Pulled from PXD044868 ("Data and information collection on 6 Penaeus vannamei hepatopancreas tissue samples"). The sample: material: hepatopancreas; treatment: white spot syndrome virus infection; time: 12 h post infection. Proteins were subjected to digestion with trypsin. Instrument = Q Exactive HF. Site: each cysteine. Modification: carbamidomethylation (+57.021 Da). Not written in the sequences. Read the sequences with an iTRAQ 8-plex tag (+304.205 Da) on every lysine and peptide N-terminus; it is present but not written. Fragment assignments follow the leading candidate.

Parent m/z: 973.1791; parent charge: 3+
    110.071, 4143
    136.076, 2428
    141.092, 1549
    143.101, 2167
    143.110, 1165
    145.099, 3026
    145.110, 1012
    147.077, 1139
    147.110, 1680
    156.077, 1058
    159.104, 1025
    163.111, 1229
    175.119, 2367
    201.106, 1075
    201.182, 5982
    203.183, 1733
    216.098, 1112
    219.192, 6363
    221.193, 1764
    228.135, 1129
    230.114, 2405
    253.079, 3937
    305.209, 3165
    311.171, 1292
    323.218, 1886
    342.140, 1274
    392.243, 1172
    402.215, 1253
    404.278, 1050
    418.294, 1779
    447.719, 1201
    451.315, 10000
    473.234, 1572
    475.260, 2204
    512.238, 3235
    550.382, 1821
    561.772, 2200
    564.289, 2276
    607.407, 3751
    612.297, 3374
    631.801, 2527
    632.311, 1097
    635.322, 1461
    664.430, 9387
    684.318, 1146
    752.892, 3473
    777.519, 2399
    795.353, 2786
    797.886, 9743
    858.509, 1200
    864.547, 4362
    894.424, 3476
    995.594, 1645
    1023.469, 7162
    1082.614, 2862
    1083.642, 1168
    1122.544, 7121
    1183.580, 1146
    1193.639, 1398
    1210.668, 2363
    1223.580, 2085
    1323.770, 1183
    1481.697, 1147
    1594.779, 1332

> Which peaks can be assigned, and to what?
451.315 (y1 +K), 550.382 (y2 +V), 607.407 (y3 +G), 664.430 (y4 +G), 777.519 (y5 +L), 864.547 (y6 +S), 995.594 (y7 +M), 1082.614 (y8 +S), 1210.668 (y9 +Q), 1323.770 (y10 +I), 392.243 (b1 +S), 564.289 (b3 +GD), 635.322 (b4 +A), 795.353 (b5 +C), 894.424 (b6 +V), 1023.469 (b7 +E), 1122.544 (b8 +V), 1223.580 (b9 +T), 1481.697 (b12 +GSN), 1594.779 (b13 +L), 1193.639 (y9-17), 216.098 (int QS), 228.135 (int NL)

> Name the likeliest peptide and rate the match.
#1 SGDACVEVTGSNLIQSMSLGGVK: 99%

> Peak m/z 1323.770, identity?
m/z 1323.770 is assigned as y10, that is, the last 10 residues (IQSMSLGGVK), charge 1+.

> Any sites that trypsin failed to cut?
None were missed.

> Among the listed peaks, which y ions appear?
y1, y2, y3, y4, y5, y6, y7, y8, y9 and y10.